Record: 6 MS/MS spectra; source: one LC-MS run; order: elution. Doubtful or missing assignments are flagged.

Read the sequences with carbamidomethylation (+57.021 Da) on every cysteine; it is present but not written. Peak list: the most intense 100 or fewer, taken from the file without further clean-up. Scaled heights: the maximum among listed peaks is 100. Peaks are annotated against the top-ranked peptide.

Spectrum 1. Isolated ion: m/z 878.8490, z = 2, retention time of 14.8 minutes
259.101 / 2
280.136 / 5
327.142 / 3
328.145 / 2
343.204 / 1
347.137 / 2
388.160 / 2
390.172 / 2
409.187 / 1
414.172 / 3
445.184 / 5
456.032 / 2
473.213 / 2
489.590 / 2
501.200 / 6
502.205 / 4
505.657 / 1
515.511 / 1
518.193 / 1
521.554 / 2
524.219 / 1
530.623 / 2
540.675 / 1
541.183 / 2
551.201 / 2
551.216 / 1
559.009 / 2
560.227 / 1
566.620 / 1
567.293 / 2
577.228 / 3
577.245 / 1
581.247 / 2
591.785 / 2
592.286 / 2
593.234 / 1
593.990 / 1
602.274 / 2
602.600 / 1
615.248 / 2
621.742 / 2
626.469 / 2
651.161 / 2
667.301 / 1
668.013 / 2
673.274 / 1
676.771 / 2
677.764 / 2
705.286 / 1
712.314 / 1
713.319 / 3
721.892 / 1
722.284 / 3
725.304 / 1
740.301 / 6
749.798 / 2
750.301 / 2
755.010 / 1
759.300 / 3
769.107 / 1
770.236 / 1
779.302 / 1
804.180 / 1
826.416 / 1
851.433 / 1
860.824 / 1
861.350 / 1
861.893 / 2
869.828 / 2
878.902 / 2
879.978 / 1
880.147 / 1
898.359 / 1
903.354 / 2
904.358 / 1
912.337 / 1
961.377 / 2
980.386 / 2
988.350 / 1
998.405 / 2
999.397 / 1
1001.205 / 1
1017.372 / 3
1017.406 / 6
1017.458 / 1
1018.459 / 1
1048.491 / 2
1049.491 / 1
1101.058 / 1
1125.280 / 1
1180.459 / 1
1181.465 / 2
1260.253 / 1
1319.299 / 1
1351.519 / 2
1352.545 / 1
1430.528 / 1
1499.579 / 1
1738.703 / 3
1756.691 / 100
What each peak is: no ion series assigned
Ranking: unknown

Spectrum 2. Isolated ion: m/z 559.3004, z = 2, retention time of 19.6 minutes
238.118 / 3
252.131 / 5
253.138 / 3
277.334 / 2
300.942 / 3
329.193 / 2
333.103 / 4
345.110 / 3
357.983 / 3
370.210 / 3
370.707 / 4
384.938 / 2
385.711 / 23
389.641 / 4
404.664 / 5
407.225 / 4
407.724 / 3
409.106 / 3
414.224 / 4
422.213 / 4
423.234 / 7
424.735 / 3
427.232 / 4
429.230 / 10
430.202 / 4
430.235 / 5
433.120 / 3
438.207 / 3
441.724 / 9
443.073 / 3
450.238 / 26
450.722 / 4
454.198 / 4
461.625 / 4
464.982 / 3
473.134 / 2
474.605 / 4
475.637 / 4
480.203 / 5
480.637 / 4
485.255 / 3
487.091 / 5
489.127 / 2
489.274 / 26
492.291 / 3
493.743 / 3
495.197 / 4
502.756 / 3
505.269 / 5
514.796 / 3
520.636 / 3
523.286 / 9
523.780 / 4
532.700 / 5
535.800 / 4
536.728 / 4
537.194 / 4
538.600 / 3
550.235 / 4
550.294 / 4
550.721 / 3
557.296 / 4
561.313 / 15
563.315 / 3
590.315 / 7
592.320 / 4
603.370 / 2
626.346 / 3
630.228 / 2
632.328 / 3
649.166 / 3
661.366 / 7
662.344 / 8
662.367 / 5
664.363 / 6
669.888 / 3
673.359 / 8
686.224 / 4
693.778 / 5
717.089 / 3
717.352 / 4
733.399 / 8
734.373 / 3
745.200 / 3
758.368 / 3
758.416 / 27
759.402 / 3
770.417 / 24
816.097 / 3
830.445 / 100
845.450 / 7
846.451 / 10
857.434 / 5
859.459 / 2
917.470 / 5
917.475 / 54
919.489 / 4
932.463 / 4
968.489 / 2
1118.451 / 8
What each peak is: no ion series assigned
Ranking: no confident match

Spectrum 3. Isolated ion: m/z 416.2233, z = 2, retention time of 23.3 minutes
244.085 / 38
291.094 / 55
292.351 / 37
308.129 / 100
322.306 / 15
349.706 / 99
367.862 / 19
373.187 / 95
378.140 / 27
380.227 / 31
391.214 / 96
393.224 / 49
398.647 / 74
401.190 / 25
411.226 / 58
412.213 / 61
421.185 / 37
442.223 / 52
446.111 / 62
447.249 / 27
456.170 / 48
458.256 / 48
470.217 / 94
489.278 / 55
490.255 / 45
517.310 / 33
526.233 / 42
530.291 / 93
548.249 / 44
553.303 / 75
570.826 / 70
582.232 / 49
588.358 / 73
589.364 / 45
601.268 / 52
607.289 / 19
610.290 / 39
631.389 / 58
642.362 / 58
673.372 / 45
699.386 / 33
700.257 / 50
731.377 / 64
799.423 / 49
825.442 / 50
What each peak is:
m/z 489.278: y4
m/z 588.358: y5
m/z 442.223: b4
m/z 373.187: y3-NH3
m/z 699.386: y6-NH3
m/z 589.364: y5 iso1
Ranking:
1. DQVVGWK (confidence 55%)

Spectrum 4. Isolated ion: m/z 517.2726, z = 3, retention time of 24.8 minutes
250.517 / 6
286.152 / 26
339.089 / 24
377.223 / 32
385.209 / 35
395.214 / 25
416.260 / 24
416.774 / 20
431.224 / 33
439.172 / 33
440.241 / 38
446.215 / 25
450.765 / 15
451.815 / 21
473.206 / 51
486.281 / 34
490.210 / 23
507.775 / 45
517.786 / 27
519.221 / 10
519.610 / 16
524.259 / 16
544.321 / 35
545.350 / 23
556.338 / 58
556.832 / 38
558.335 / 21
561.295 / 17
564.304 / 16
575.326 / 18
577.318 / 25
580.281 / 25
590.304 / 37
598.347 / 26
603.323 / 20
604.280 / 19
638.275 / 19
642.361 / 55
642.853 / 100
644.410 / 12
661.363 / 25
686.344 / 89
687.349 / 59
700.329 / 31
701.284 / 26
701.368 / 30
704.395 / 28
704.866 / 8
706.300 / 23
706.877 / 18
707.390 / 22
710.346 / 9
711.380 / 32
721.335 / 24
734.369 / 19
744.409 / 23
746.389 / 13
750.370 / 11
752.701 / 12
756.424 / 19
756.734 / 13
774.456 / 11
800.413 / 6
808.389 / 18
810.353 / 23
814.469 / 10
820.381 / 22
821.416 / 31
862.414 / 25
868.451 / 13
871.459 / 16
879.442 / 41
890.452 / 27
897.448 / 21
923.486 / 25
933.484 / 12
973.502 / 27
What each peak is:
m/z 545.350: y4
m/z 556.338: y10(2+)
m/z 642.361: y12(2+)
m/z 706.877: y13(2+)
m/z 890.452: b9
Ranking:
1. HEGDPALLGDTIRR (confidence 55%)

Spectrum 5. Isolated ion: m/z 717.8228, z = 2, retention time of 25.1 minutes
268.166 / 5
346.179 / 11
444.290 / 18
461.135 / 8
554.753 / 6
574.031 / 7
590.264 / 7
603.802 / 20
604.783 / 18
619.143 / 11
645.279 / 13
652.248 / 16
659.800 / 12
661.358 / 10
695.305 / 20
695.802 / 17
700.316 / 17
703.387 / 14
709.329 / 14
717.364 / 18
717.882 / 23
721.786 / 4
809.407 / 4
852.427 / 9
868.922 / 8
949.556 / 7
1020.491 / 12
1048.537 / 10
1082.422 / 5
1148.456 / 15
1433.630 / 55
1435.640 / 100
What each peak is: no ion series assigned
Ranking: no peptide assigned

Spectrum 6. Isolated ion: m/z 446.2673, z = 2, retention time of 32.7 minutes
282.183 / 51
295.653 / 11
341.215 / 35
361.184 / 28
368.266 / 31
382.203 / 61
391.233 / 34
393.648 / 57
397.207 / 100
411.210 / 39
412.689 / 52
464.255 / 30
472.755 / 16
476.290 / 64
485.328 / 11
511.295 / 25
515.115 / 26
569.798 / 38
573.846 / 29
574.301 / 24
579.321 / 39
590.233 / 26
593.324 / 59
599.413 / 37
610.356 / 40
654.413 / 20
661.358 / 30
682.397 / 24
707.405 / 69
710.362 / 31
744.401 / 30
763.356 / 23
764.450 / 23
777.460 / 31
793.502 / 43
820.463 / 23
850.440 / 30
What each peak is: no ion series assigned
Ranking: not identified

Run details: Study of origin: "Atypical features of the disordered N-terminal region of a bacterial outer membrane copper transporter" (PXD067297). Sample organism: Caulobacter vibrioides NA1000. Sample conditions: strain: NA1000; medium: PYE. Digestion protease: trypsin. Instrument = timsTOF Pro.